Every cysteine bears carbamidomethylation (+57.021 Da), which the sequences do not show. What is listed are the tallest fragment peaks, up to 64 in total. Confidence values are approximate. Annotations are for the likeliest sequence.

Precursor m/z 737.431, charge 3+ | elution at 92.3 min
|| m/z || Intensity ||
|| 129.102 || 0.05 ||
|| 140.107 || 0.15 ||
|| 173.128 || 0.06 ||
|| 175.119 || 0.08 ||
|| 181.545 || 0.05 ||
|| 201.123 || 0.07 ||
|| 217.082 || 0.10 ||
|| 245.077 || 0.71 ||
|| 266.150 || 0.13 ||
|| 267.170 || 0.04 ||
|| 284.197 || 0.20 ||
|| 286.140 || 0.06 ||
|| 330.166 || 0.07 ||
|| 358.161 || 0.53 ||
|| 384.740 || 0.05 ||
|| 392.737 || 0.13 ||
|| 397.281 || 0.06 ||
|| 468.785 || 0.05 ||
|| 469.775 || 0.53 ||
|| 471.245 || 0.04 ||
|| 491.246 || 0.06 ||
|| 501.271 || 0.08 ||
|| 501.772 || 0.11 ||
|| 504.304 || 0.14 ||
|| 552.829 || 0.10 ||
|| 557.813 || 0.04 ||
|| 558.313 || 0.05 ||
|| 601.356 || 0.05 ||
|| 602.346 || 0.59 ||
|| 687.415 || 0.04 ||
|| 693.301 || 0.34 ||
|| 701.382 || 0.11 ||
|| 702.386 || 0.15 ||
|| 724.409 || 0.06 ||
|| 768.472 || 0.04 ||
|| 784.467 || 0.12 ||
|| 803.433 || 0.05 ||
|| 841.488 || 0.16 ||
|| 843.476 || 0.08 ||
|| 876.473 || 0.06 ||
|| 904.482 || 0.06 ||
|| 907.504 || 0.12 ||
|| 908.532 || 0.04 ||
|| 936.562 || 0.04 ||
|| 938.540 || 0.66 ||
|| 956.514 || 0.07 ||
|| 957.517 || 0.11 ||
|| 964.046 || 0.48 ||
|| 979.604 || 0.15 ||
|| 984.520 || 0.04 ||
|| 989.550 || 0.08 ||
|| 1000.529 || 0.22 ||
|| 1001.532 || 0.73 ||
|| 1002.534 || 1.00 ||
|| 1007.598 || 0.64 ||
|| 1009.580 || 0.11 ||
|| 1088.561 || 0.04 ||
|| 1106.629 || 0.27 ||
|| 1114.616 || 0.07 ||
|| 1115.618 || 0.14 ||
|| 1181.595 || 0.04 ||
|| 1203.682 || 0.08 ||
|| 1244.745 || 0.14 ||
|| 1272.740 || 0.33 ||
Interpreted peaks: 938.540: y(9), 1007.598: b(9), 602.346: y(12)²⁺, 469.775: y(9)²⁺, 964.046: y(19)²⁺, 1272.740: b(12), 1106.629: y(11), 284.197: b(2), 841.488: y(8), 979.604: a(9), 504.304: b(9)²⁺, 1244.745: a(12), 392.737: y(7)²⁺, 266.150: internal-APP, 784.467: y(7), 907.504: y(18)²⁺, 1009.580: y(10), 552.829: b(10)²⁺, 1203.682: y(12), 843.476: y(17)²⁺, 175.119: y(1), 397.281: b(3), 468.785: b(8)²⁺, 384.740: b(6)²⁺, 601.356: b(11)²⁺, 936.562: b(8), 687.415: y(6), 768.472: b(6), 267.170: b(2)-NH3
Likeliest peptide: VK(prop)LQSRPAAPPAPGPGQLTLR (highly likely)
Molecular formula: C99H168N30O27
Theoretical neutral mass: 2209.2695 Da
Matched intensity: 50%
Bond coverage: 13 of 20
Source protein: Synaptic vesicle membrane protein VAT-1 homolog (VAT1, Q99536)
Neutral mass: 2209.271 Da

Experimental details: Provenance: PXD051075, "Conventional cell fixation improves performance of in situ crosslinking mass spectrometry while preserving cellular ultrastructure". The study's record names Escherichia coli and Homo sapiens. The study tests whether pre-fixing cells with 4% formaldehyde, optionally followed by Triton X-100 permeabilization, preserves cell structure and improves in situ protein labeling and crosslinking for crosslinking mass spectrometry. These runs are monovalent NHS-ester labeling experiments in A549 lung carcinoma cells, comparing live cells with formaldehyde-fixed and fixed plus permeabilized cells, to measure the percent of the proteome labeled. Live, formaldehyde-fixed or fixed+permeabilized A549 cells labeled with 1 mM NHS ester for 30 min, Tris-quenched, formaldehyde reversed by boiling, SP3 cleanup, trypsin digest, C18 ZipTip; nanoLC C18 50 cm, Orbitrap Eclipse DDA stepped HCD. Sample details: strain: A549; material: cells; treatment: 4% formaldehyde fixation; dose: 1 mM labeling reagent; time: 30 min labeling; medium: Ham's F-12K with 10% FBS. Proteolysis: trypsin. Peptides were fragmented with HCD and the spectra were recorded on Orbitrap Eclipse.